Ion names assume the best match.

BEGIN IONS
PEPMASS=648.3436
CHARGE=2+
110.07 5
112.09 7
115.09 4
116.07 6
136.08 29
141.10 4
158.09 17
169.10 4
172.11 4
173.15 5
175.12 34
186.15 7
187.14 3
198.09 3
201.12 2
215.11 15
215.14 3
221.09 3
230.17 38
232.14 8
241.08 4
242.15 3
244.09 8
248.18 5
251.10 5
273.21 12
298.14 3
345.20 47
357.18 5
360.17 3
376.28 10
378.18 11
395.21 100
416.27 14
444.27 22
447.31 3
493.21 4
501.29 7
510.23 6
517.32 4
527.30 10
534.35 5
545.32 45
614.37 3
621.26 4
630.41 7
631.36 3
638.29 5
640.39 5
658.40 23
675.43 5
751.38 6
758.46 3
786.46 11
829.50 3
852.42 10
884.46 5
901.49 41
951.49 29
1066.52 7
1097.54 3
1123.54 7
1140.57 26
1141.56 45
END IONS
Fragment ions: 395.21: y3 | 345.20: b1 | 545.32: b3 | 901.49: b6 | 230.17: cleaved tag | 175.12: y1 | 136.08: Y immonium | 951.49: y8 | 658.40: b4 | 444.27: b2 | 158.09: y1-NH3 | 215.11: y2-NH3 | 416.27: a2 | 378.18: y3-NH3 | 786.46: b5 | 527.30: b3-H2O | 852.42: y7 | 244.09: int(QD) | 232.14: y2 | 630.41: a4 | 112.09: R-NH3 immonium | 751.38: y6 | 510.23: y4 | 640.39: b4-H2O | 884.46: b6-NH3 | 357.18: int(LQD) | 638.29: y5 | 517.32: a3 | 493.21: y4-NH3 | 621.26: y5-NH3 | 242.15: int(LQ) | 221.09: int(YG) | 758.46: a5 | 187.14: int(TL-CO) | 215.14: int(TL) | 201.12: int(VT)
Best match: [+229.1629]-N[+0.9840]VTLQDYGR
Posterior probability: 99%
Molecular formula: C53[13C]4H91N14[15N]O19; Calculated mass: 1294.6720 Da; Explained intensity: 75%; Backbone bonds with an ion: 8 of 8; Protein: Hyaluronan and proteoglycan link protein 4 (Hapln4, Q80WM4); Protein's organism: Mus musculus; Neutral mass: 1294.673 Da; Residues the ladder does not order: none

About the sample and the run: Taxonomy: Mus musculus.